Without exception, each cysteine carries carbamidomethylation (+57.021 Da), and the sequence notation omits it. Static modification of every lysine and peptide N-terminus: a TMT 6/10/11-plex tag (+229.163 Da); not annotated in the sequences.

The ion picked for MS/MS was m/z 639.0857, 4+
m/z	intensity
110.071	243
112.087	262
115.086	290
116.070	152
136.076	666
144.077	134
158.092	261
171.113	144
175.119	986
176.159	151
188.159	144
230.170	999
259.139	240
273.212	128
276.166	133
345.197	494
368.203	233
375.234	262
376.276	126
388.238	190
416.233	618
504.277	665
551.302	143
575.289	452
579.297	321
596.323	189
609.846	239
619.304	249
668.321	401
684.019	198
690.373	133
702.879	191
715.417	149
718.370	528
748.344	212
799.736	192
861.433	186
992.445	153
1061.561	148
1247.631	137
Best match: DAYRPTTDADKIEDEVTR
Confidence: secure, 99%
Molecular formula: C103[13C]8H179N27[15N]2O39; Precursor mass error: +0.5 ppm; Share of listed intensity explained: 79%; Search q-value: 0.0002; Protein: Microtubule-actin cross-linking factor 1, isoforms 6/7 (MACF1, O94854); Protein's organism: Homo sapiens; Observed mass: 2552.314 Da
Fragment matches:
| m/z | ion |
|---|---|
| 175.119 | y1 +R |
| 276.166 | y2 +T |
| 375.234 | y3 +V |
| 504.277 | y4 +E |
| 619.304 | y5 +D |
| 748.344 | y6 +E |
| 861.433 | y7 +I |
| 609.846 | y8^2 +K |
| 702.879 | y10^2 +AD |
| 345.197 | b1 +D |
| 416.233 | b2 +A |
| 579.297 | b3 +Y |
| 368.203 | b4^2 +R |
| 575.289 | b8^2 |
| 668.321 | b10^2 +AD |
| 684.019 | b14^3 |
| 158.092 | y1-NH3 |
| 259.139 | y2-NH3 |
| 718.370 | b4-NH3 |
| 388.238 | a2 |
| 551.302 | a3 |
| 715.417 | DKIE internal |
| 112.087 | immonium R-NH3 |
| 136.076 | immonium Y |
| 230.170 | cleaved tag |

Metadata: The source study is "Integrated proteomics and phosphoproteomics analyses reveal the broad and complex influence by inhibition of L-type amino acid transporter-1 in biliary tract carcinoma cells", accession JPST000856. The origin of the sample is Homo sapiens. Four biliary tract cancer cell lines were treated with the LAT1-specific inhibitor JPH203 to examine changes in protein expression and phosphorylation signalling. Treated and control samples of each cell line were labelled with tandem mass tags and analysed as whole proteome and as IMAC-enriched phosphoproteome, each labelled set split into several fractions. Digest: trypsin. Acquisition was done on Q Exactive.